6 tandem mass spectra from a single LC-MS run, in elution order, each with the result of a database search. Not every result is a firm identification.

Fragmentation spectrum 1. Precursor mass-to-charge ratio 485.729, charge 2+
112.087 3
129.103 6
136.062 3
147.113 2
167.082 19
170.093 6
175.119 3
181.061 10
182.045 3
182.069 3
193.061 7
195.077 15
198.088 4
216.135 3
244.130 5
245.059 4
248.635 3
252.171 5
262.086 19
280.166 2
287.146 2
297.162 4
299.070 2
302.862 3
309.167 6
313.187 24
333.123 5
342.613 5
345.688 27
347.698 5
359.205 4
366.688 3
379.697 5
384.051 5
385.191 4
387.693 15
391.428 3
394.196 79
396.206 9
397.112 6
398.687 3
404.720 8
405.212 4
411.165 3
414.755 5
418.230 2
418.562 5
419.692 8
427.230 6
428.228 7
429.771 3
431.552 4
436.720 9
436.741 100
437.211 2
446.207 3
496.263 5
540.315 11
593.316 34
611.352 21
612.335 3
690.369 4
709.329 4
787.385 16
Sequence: LS[Phospho]PPHSPR
Confidence: 65%
Close rivals: another sequence or form, probability 35%
Labelled peaks:
| m/z | ion |
|---|---|
| 436.74 | parent-H3PO4++ |
| 593.32 | y(5) |
| 345.69 | y(6)++ |
| 496.26 | y(4) |
| 359.21 | y(3) |
| 690.37 | y(6) |
| 297.16 | y(5)++ |
| 112.09 | imm. R-NH3 |
| 175.12 | y(1) |
| 248.64 | y(4)++ |
| 280.17 | b(3)-H3PO4 |

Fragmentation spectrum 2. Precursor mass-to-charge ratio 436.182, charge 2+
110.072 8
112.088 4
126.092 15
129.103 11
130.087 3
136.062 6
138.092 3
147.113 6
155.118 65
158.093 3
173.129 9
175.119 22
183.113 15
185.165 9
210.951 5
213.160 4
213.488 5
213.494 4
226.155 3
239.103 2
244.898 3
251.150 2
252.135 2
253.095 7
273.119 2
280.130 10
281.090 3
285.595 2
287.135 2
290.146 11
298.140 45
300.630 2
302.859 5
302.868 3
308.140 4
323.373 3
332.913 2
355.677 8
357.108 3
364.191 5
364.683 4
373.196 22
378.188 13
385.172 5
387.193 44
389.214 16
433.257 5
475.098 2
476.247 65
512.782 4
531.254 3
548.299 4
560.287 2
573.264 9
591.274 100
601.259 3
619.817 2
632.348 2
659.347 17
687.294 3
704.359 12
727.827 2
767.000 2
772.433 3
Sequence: S[Phospho]LDSVDR
Confidence: 98%
Elemental formula: C31H55N10O17P | Intensity explained: 54% | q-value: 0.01 | Organism: Homo sapiens
Labelled peaks:
| m/z | ion |
|---|---|
| 591.27 | y(5) |
| 476.25 | y(4) |
| 298.14 | b(3)-H3PO4 |
| 387.19 | parent-H3PO4++ |
| 175.12 | y(1) |
| 389.21 | y(3) |
| 183.11 | b(2)-H3PO4 |
| 704.36 | y(6) |
| 290.15 | y(2) |
| 573.26 | y(5)-H2O |
| 253.10 | a(2) |
| 385.17 | b(4)-H3PO4 |
| 112.09 | imm. R-NH3 |
| 158.09 | y(1)-NH3 |
| 281.09 | b(2) |
| 273.12 | y(2)-NH3 |
| 287.14 | y(5)-H2O++ |

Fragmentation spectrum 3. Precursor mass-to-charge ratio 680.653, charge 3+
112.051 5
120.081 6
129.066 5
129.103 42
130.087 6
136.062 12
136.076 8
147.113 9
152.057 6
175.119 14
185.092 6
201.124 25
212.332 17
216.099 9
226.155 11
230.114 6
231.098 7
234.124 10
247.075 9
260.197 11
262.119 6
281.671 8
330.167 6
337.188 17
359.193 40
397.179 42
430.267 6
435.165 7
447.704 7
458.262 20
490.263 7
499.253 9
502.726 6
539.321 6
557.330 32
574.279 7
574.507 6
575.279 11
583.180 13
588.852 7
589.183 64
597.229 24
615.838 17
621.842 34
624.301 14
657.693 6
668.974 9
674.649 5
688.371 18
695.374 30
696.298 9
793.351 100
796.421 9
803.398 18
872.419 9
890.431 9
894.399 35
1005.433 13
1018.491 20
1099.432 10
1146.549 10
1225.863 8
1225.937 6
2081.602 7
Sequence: none found

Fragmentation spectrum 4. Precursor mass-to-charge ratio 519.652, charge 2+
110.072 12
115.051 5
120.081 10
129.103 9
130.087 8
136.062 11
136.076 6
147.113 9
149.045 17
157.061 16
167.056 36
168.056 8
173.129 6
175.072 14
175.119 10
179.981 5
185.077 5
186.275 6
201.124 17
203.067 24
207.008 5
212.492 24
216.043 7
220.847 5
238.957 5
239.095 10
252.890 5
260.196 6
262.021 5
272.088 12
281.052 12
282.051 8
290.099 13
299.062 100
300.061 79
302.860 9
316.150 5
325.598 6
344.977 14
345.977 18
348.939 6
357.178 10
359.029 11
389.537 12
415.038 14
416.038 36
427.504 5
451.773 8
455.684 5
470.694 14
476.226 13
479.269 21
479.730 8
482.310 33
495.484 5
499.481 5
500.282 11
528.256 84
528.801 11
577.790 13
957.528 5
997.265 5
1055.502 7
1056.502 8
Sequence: no confident match

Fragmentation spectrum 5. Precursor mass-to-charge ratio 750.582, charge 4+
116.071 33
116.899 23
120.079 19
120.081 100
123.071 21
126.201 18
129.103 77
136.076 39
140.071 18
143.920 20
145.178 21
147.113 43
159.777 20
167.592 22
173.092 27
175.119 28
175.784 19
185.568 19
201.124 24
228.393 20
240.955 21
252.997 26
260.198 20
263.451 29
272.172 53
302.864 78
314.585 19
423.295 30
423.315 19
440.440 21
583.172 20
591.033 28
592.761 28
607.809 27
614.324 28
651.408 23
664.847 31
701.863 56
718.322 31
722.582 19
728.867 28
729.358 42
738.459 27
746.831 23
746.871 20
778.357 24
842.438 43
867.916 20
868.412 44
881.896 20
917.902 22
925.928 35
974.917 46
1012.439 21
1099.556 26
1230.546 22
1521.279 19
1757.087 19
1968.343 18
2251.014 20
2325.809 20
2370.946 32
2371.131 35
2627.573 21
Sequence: none found

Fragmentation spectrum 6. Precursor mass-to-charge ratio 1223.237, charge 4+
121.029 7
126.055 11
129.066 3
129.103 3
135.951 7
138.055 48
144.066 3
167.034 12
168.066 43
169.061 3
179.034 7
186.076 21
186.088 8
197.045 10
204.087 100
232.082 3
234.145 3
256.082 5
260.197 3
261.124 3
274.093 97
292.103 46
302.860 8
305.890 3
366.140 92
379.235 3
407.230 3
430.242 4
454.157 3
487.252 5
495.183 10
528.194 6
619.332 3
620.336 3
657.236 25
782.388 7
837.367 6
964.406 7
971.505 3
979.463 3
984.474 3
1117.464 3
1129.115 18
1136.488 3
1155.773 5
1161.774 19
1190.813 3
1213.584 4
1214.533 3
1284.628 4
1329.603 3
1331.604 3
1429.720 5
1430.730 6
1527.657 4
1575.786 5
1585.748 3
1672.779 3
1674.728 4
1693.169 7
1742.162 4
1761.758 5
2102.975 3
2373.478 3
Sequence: no confident match

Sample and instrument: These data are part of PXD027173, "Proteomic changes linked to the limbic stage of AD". The biological source of the sample is Homo sapiens. Recorded for this sample: material: brain tissue, entorhinal cortex; clinical group: Alzheimer's disease (Braak stage III-IV); extract: Fe(III)-IMAC phosphopeptide enrichment. Protein cleavage by trypsin. Note that the data were acquired on Q Exactive HF with HCD fragmentation.